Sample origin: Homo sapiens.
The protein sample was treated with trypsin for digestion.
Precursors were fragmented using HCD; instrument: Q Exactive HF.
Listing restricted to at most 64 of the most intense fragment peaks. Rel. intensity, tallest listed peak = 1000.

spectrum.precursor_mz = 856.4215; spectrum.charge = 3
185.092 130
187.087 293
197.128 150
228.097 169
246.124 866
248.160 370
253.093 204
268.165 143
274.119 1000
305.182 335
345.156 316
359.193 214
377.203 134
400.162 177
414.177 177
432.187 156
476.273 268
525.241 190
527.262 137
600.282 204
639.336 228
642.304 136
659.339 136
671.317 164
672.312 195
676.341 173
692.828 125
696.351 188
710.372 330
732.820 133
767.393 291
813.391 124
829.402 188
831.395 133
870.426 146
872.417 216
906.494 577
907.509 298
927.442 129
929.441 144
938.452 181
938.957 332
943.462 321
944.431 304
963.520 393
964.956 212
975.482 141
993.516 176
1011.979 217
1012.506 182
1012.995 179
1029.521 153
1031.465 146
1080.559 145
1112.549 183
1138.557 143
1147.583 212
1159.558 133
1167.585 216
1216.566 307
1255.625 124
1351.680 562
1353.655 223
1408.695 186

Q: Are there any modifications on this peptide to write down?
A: Yes. Modification(s): carbamidomethylation on K10.

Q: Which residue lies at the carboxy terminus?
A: K = lysine.

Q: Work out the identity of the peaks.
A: 248.160 -> y2 +TK; 377.203 -> y3 +E; 476.273 -> y4 +V; 639.336 -> y5 +Y; 710.372 -> y6 +A; 906.494 -> y8 +PV; 993.516 -> y9 +S; 1080.559 -> y10 +S; 1167.585 -> y11 +S; 1351.680 -> y13 +PS; 676.341 -> y13(2+); 938.452 -> y17(2+); 1011.979 -> y18(2+) +F; 1147.583 -> y21(2+) +ASL; 274.119 -> b2 +SW; 345.156 -> b3 +A; 432.187 -> b4 +S; 829.402 -> b7 +LFH; 944.431 -> b8 +D; 1031.465 -> b9 +S; 1216.566 -> b10 +K(cam); 831.395 -> b15(2+); 929.441 -> b17(2+) +PV; 964.956 -> b18(2+) +A; 359.193 -> y3-H2O; 1138.557 -> y21-H2O(2+); 414.177 -> b4-H2O; 527.262 -> b5-H2O; 600.282 -> b10-NH3(2+); 246.124 -> a2; 185.092 -> internal-PS; 197.128 -> internal-PV; 253.093 -> internal-HD; 268.165 -> internal-PVA; 400.162 -> internal-FHD; 525.241 -> internal-HDSK(cam); 659.339 -> internal-PVAYVE; 938.957 -> y17(2+) M+1

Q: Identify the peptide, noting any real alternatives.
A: SWASLFHDSK(cam)PSSSSPVAYVETK
Match confidence: 85%

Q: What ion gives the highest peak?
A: m/z 274.119 is assigned as b2, that is, the first 2 residues (SW), charge 1+.

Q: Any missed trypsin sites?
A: Zero missed sites.